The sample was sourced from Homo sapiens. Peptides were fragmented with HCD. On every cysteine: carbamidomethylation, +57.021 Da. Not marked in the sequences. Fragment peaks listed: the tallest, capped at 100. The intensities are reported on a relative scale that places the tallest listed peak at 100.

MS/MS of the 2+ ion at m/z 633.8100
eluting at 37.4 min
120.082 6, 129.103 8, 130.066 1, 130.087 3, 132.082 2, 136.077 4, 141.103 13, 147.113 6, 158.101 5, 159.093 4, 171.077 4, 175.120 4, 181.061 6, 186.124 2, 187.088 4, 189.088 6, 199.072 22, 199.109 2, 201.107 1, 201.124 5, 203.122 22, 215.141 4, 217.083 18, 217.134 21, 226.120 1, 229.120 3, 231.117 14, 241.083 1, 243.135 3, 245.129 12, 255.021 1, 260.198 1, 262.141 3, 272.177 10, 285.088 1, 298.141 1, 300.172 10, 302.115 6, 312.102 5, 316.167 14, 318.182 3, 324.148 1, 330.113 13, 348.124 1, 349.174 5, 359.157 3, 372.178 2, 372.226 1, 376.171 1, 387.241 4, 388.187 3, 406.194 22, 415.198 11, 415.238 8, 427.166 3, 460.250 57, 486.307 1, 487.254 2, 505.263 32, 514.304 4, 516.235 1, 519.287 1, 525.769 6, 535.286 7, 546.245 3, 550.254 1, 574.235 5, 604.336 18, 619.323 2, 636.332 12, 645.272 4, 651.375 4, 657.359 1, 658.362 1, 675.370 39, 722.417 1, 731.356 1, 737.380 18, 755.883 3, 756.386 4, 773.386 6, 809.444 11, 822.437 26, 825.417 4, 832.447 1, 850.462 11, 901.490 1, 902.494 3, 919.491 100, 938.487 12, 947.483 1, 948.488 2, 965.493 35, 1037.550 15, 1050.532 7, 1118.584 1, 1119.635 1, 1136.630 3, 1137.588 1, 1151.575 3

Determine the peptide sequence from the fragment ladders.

Charge 2+ and m/z 633.8100 put the neutral mass of the precursor at 1265.605 Da.

y series, read from the C-terminus, starting from water plus a proton (19.018):
y1 147.113: +128.095 = K
y2 262.141: +115.028 = D
y3 349.174: +87.033 = S
y4 406.194: +57.020 = G
y5 505.263: +99.069 = V
y6 604.336: +99.073 = V
y7 675.370: +71.034 = A
y8 822.437: +147.067 = F
y9 919.491: +97.054 = P
y10 1050.532: +131.041 = M
From the last y ion to the intact peptide (MH+): 216.08 = possibly D + T, or E + S (order not shown)

The b ladder begins at 1.007 (a proton) and is read from the N-terminus:
b2 217.083: +216.076 = possibly D + T, or E + S (order not shown)
b3 348.124: +131.041 = M

Reading, N- to C-terminus: <gap 216.076>MPFAVVGSDK (unresolved stretches are given as masses).

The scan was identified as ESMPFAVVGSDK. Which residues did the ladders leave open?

216.076 = ES (calculated 216.075)
Its calculated mass is 1265.596 Da, and the precursor gives 1265.605.

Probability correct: 0.90
Fragment annotation:
  919.491 y9
  460.250 y9++
  675.370 y7
  505.263 y5
  822.437 y8
  406.194 y4
  199.072 b2-H2O
  217.134 int PF-CO
  604.336 y6
  217.083 b2
  316.167 int PFA
  330.113 b3-H2O
  245.129 int PF
  129.103 y1-H2O
  415.238 int PFAV
  1050.532 y10
  189.088 a2
  120.082 imm. F
  147.113 y1
  525.769 y10++
  574.235 b5-H2O
  349.174 y3
  514.304 int PFAVV
  645.272 b6-H2O
  130.087 y1-NH3
  427.166 b4-H2O
  262.141 y2
  359.157 int VGSD
  318.182 int FAV
  388.187 y4-H2O
  487.254 y5-H2O
  348.124 b3
  376.171 int MPF
  657.359 y7-H2O